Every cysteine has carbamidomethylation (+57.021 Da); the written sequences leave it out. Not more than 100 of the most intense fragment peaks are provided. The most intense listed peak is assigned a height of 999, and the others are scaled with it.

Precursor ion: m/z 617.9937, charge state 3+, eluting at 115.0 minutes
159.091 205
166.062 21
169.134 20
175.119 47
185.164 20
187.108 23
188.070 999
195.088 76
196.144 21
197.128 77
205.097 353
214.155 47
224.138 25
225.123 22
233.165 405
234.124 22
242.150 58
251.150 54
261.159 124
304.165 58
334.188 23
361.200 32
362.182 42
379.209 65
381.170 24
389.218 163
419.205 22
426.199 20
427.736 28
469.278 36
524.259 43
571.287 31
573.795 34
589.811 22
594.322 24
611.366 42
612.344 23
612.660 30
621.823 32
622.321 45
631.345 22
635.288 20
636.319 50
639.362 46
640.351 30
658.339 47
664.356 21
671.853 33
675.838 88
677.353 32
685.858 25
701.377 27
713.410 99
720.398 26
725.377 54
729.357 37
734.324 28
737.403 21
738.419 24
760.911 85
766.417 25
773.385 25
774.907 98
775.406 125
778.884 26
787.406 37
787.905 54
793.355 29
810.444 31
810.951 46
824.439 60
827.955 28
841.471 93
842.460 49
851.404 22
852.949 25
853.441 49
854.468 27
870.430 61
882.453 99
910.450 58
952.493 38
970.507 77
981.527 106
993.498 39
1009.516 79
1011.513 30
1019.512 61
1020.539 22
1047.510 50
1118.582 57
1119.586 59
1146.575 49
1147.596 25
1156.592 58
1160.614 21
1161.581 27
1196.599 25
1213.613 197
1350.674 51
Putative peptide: FLQLHGWEQGRPVVW, secure
Mods: none; Formula: C89H126N24O20; Monoisotopic mass: 1850.9580 Da; Share of listed intensity explained: 49%; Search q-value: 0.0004; Source protein: Membrane-bound lytic murein transglycosylase B (mltB, Q1LQF8); Position in protein: 295-309; Neutral mass: 1850.959 Da
Fragment ions:
159.091	immonium W
169.134	internal PV-28
195.088	internal HG
197.128	internal PV
205.097	y1
214.155	internal LQ-28
233.165	a2
242.150	internal LQ
251.150	internal LH
261.159	b2
304.165	y2
379.209	internal QLH
389.218	b3
611.366	a5
639.362	b5
675.838	y11^2+
713.410	y6
725.377	b12^2+
774.907	b13^2+
775.406	b13^2+ M+1
787.406	y13-18^2+
787.905	y13-17^2+
824.439	b14^2+
841.471	y7
852.949	y14^2+
854.468	a7
882.453	b7
952.493	y8-18
970.507	y8
993.498	b8-18
1011.513	b8
1156.592	y9
1196.599	b10
1213.613	y10
1350.674	y11

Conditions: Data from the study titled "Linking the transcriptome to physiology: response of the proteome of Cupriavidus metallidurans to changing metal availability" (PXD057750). The sample derives from Cupriavidus metallidurans CH34. Conditions of this sample: medium: Tris-buffered mineral salt medium with sodium gluconate. Protease for the digest: trypsin. Acquired on Orbitrap Exploris 480 with HCD.